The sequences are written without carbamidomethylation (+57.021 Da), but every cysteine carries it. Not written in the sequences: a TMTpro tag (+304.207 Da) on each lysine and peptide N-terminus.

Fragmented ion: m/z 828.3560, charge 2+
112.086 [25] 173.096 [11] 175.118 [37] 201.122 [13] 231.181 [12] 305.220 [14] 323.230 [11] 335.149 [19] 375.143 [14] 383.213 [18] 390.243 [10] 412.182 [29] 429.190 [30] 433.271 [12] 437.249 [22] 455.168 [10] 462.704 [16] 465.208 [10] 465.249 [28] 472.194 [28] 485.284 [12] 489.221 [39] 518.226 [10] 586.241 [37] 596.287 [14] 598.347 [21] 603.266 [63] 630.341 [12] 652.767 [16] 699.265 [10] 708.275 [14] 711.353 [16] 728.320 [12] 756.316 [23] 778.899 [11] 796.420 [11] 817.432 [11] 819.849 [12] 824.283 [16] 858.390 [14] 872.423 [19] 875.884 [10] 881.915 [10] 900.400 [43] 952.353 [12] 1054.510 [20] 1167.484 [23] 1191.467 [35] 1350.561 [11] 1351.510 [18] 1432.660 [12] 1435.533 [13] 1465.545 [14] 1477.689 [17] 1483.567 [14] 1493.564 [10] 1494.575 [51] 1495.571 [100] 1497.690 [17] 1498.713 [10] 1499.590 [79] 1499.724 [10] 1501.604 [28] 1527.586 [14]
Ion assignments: 175.12: y1 +R | 335.15: y2 +C | 489.22: y4 +PG | 603.27: y5 +N | 900.40: y8 +PAE | 1191.47: y10 +MC | 465.25: b1 +C | 596.29: b2 +M | 756.32: b3 +C | 1167.48: b7 | 375.14: y3-NH3 | 472.19: y4-NH3 | 586.24: y5-NH3 | 437.25: a1 | 728.32: a3 | 819.85: parent-NH3^2+ | 412.18: int(PAEN) | 112.09: immonium R-NH3
Sequences that fit:
* CMCPAENPGCR (0.99)
Mods: only the fixed ones
Formula: C58[13C]7H107N19[15N]2O21S4
Calculated monoisotopic mass: 1654.7009 Da
Explained intensity: 38%
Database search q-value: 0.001
Observed mass: 1654.697 Da

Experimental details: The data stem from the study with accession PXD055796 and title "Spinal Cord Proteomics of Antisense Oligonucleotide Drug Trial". Sample organism: Homo sapiens. The sample: run type: fraction series; material: spinal cord tissue; extract: high-pH reversed-phase peptide fraction; fraction: 55. Digestion: trypsin. Acquired on Orbitrap Astral with HCD.